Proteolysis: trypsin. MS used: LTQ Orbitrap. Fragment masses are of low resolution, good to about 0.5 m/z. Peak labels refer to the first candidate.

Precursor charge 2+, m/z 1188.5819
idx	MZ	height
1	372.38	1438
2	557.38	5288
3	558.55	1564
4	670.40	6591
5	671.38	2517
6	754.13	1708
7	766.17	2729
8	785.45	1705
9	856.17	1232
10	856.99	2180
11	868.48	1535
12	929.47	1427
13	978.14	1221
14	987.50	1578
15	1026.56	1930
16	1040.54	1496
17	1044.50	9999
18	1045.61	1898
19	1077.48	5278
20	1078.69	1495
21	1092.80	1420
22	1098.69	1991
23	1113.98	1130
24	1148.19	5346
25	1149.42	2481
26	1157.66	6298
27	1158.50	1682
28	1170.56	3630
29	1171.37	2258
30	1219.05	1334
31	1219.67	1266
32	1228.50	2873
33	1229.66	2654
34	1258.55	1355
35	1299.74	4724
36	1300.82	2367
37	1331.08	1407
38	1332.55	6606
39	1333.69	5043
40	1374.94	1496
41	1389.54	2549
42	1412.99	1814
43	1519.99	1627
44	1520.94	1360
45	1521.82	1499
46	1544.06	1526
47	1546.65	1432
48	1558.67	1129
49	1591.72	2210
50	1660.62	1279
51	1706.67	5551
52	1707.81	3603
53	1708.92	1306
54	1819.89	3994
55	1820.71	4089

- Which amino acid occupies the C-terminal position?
  R (arginine).

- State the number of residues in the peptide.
  It contains 22 residues.

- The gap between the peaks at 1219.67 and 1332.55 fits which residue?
  With a residue mass of 113.08, leucine or isoleucine (L/I) matches the gap of 112.88.

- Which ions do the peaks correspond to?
  y5	557.38
y6 +L	670.40
y7 +D	785.45
y9 +MA	987.50
y10 +G	1044.50
y11 +L	1157.66
y12 +A	1228.50
y13 +A	1299.74
b9	1077.48
b11 +AA	1219.67
b12 +L	1332.55
b13 +G	1389.54
b15 +MA	1591.72
b16 +D	1706.67
b17 +L	1819.89
y10-H2O	1026.56
y5 isotope	558.55
y6 isotope	671.38
y10 isotope	1045.61
y11 isotope	1158.50
y12 isotope	1229.66
y13 isotope	1300.82
b12 isotope	1333.69
b16 isotope	1707.81
b17 isotope	1820.71

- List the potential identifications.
  VDKETMEMLAALGMADLPGVER, 99%

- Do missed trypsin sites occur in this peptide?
  1 missed: after K3.

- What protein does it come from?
  40S ribosomal protein S17-4, putative, expressed (LOC_Os10g27190, Q7XEQ3), residues 98 to 119; number of other genes with the same peptide: 1.

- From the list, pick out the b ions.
  b9, b11, b12, b13, b15, b16 and b17.